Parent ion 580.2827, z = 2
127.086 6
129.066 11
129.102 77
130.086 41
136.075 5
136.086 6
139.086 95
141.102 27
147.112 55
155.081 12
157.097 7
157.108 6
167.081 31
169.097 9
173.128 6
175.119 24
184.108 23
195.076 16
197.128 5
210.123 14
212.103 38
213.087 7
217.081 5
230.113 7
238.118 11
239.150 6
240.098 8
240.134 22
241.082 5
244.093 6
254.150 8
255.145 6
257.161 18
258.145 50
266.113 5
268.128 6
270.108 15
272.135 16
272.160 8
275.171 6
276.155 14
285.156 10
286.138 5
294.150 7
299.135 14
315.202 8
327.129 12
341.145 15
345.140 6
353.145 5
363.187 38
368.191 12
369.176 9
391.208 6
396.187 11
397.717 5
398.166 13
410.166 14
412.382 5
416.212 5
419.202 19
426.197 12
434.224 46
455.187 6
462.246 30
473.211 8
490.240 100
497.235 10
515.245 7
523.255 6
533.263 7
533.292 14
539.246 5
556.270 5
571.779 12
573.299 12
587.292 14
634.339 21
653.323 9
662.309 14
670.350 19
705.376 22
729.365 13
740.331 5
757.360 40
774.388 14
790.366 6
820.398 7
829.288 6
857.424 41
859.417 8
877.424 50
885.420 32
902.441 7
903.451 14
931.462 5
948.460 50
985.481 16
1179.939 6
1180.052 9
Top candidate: [Carbamidomethyl]-GPAGDATVASEK (0.80)
Measured neutral mass: 1158.551 Da
Explained peaks: y1-H2O 129.102 | y1 147.112 | y10 948.460 | y9 877.424 | y2-H2O 258.145 | y4 434.224 | y1-NH3 130.086 | y3 363.187 | b2 212.103 | a2 184.108 | y7 705.376 | y6 634.339 | internal-PAGD 341.145 | y2 276.155 | y5 533.292 | internal-ATV 272.160 | internal-ATV-H2O 254.150 | y9-H2O 859.417 | y8 820.398 | internal-GDAT 345.140 | a3 255.145 | internal-AGD 244.093 | b5 455.187 | y11²⁺ 523.255 | y4-H2O 416.212

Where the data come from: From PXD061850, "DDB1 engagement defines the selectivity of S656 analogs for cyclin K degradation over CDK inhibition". Sample source (organism): Homo sapiens. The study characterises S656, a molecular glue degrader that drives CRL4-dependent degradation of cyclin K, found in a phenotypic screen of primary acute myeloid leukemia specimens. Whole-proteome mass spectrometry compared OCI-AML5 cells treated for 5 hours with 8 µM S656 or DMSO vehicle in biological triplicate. Experimental condition: strain: OCI-AML5; material: cells. Protease: trypsin. Spectra were acquired by HCD fragmentation; the instrument was Q Exactive HF.